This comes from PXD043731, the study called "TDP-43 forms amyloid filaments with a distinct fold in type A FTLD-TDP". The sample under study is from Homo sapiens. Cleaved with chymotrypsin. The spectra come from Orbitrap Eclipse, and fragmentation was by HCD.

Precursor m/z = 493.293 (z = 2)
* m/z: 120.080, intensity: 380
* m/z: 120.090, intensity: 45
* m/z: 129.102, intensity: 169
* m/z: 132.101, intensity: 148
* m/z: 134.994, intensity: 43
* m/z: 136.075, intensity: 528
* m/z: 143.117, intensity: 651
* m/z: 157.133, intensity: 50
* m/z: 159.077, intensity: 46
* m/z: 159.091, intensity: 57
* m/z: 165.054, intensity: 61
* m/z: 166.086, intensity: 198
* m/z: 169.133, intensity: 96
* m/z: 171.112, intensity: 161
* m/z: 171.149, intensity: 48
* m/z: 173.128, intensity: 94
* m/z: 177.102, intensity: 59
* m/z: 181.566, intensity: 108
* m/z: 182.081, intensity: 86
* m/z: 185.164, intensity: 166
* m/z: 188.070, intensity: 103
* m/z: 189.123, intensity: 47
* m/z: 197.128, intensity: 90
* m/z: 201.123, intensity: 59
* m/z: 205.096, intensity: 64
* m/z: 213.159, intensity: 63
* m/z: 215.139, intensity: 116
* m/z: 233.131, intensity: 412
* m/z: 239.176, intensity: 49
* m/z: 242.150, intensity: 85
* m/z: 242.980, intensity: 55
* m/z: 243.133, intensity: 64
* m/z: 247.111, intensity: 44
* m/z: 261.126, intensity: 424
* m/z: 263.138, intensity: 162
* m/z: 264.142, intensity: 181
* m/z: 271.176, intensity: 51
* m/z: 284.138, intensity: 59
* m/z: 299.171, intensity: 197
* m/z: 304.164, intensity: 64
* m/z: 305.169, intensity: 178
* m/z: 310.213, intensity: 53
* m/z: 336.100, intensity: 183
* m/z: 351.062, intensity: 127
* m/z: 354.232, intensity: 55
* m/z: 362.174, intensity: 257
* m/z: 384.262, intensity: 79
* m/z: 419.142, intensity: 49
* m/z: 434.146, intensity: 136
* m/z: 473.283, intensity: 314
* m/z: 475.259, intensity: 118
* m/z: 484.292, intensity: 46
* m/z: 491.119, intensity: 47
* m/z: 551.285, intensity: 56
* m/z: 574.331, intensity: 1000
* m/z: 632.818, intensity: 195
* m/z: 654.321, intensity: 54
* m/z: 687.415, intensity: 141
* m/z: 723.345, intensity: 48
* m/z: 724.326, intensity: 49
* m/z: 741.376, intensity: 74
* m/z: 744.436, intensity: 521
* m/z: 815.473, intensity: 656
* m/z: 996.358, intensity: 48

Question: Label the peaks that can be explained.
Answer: y1 at 132.10, a2 at 143.12, b2 at 171.11, y2 at 189.12, b3 at 242.15, a4 at 271.18, b4 at 299.17, y5 at 473.28, precursor-H2O++ at 484.29, y6 at 574.33, y7 at 687.42, y8 at 744.44, y9 at 815.47

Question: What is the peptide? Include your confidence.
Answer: GIAGITGARGL 99%

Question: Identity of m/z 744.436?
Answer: That's y8 at m/z 744.436, in other words the last 8 residues (GITGARGL), charge 1+.

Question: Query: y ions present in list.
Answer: y1, y2, y5, y6, y7, y8 and y9.

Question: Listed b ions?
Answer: b2, b3 and b4.